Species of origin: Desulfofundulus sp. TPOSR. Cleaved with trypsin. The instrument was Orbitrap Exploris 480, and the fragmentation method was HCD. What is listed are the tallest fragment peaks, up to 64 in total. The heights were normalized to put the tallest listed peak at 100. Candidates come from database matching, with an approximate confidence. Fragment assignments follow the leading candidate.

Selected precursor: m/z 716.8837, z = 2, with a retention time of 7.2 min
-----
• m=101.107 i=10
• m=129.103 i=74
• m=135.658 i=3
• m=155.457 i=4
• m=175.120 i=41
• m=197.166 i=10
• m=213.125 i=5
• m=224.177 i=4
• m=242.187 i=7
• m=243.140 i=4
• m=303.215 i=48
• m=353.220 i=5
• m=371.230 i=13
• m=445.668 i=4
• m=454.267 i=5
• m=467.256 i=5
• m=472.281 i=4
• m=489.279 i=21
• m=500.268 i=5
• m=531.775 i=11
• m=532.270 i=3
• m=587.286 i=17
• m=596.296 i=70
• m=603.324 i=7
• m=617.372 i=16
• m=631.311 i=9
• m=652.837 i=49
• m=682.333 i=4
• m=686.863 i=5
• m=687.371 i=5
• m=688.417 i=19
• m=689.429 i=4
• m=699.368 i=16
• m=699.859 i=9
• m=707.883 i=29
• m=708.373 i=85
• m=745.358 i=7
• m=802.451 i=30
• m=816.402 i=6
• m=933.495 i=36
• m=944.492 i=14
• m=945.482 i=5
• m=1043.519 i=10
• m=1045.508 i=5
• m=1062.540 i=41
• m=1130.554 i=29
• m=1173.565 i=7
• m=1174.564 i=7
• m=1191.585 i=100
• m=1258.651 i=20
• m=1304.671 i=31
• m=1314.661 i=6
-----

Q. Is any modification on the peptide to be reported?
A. No.

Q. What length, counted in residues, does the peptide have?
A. Residue count: 12.

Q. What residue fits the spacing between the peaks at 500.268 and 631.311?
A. Here the gap is 131.043, a match for methionine (M) with its residue mass of 131.040.

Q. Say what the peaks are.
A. 1191.585 = y10, 708.373 = parent-17(2+), 596.296 = y10(2+), 652.837 = y11(2+), 303.215 = y2, 175.120 = y1, 1062.540 = y9, 933.495 = y8, 1304.671 = y11, 802.451 = y7, 1130.554 = b10, 707.883 = parent-18(2+), 489.279 = y4, 1258.651 = b11, 688.417 = y6, 587.286 = y10-18(2+), 617.372 = y5, 944.492 = b8, 371.230 = b3, 531.775 = y9(2+), 101.107 = a1, 631.311 = b5, 1174.564 = y10-17, 603.324 = a5, 242.187 = b2, 745.358 = b6, 1173.565 = y10-18, 816.402 = b7, 1045.508 = y9-17, 500.268 = b4, 467.256 = y8(2+), 353.220 = b3-18, 224.177 = b2-18, 472.281 = a4

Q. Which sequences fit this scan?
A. KIEEMNAKGEKR
Estimated confidence: 0.99